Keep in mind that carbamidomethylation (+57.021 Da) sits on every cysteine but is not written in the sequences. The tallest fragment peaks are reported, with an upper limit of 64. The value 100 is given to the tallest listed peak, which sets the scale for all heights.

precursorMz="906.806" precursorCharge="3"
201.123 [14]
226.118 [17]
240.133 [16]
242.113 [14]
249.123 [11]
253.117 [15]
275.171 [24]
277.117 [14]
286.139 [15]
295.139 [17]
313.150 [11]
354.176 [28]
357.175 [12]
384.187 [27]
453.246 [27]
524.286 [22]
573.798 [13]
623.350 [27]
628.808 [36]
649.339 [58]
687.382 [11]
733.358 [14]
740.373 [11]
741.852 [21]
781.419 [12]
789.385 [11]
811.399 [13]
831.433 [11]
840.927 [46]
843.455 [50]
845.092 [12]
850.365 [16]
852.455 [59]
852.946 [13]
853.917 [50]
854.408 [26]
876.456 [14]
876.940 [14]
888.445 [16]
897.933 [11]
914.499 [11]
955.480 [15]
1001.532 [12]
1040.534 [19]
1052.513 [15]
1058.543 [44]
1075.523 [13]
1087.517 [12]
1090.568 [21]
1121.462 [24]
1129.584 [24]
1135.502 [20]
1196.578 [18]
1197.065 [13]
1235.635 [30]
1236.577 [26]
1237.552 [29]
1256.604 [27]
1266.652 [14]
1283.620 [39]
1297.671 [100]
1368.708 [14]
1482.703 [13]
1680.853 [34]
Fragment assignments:
843.455 → y8
914.499 → y9 +A
1001.532 → y10 +S
1058.543 → y11 +G
1129.584 → y12 +A
1297.671 → y14 +PA
649.339 → y14++
1368.708 → y15 +A
1680.853 → y19
840.927 → y19++
876.456 → y20++ +A
955.480 → y22++ +SA
1040.534 → y24++ +AV
1266.652 → y30++
226.118 → int(PAG)
240.133 → int(AAP)
242.113 → int(PGS)
313.150 → int(APGS)
354.176 → int(PAGGA)
384.187 → int(PGSAA)
453.246 → int(PAGGAV)
Candidates, best first: {"SVPAGGAVAVSAAPGSAAPAAGSAPAAAEEKK": "90%"}
Elemental formula: C116H192N34O41 | Explained intensity: 41% | Bond coverage: 12 of 31 | Organism: Homo sapiens | Order not fixed by the main ion series: S1-V2, P3-V8, A9-V10, S11-A12, P14-A17, P19-A20, P25-K32

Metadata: Taxon: Homo sapiens. Sample details: material: lung tissue; clinical group: lung adenocarcinoma tumor; method: nanoLC-MS/MS, Q Exactive Plus, data-dependent, label-free. How were the ions fragmented? By HCD.